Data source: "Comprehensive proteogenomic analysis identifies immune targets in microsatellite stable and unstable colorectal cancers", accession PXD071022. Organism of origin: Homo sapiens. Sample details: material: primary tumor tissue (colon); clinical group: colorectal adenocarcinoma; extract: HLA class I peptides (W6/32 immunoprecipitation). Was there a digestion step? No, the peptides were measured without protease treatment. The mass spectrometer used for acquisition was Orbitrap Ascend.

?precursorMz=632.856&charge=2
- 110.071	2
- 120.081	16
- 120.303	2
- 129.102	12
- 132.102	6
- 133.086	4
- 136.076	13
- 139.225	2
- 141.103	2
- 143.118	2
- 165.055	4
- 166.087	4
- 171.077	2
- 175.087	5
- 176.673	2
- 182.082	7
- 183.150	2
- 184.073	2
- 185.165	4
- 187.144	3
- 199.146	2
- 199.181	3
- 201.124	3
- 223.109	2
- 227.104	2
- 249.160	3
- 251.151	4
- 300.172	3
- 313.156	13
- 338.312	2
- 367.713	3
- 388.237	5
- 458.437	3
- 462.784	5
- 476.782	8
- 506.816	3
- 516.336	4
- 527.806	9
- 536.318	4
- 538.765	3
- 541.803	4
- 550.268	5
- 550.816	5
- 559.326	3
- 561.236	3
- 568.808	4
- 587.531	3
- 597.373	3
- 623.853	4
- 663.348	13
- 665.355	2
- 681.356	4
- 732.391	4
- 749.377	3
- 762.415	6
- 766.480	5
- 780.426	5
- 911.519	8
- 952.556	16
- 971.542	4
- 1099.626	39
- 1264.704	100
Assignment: KKMKHLWFF
Chance of being right: 99%
Competing matches: none found
PTMs: none
Molecular formula: C64H93N15O10S
Explained intensity: 53%
Bond coverage: 6 of 8
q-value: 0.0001
Protein's organism: Homo sapiens
Measured neutral mass: 1263.697 Da
Order not shown by the fragments: K2-M3, H5-L6
Matched peaks:
166.087	y1 +F
313.156	y2 +F
749.377	y5 +HLW
568.808	y8²⁺ +KMK
388.237	b3 +KKM
516.336	b4 +K
766.480	b6 +HL
952.556	b7 +W
476.782	b7²⁺
1099.626	b8 +F
541.803	b8-NH3²⁺
623.853	prec-H2O²⁺
1264.704	prec
110.071	imm H
120.081	imm F